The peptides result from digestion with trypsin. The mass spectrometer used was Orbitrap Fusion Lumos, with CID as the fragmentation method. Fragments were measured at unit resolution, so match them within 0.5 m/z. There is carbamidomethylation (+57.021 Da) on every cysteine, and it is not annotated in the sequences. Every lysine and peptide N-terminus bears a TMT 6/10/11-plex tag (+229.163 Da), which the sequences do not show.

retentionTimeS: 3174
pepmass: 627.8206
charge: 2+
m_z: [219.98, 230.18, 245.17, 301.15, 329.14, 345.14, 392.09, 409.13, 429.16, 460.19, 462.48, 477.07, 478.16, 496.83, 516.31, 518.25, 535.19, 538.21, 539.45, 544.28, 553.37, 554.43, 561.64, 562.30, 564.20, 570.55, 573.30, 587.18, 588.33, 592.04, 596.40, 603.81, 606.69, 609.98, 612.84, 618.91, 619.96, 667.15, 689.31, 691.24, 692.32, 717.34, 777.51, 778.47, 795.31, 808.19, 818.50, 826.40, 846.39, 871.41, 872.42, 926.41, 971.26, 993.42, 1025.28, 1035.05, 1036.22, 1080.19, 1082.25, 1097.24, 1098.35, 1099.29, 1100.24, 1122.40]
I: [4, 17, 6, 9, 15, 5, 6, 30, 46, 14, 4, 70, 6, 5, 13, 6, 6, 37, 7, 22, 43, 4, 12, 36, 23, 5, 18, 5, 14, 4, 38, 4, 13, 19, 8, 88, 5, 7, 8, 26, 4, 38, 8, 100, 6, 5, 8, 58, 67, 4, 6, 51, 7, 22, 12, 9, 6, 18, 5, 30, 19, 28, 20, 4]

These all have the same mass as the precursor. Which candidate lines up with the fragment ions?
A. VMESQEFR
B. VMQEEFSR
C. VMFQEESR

VMQEEFSR, option B.

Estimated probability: 99%
Ion assignments: 245.17: y2-NH3; 301.15: a1; 329.14: b1; 392.09: y3-NH3; 409.13: y3; 460.19: b2; 538.21: y4; 588.33: b3; 618.91: precursor-H2O++; 667.15: y5; 689.31: a4; 717.34: b4; 795.31: y6; 846.39: b5; 926.41: y7; 993.42: b6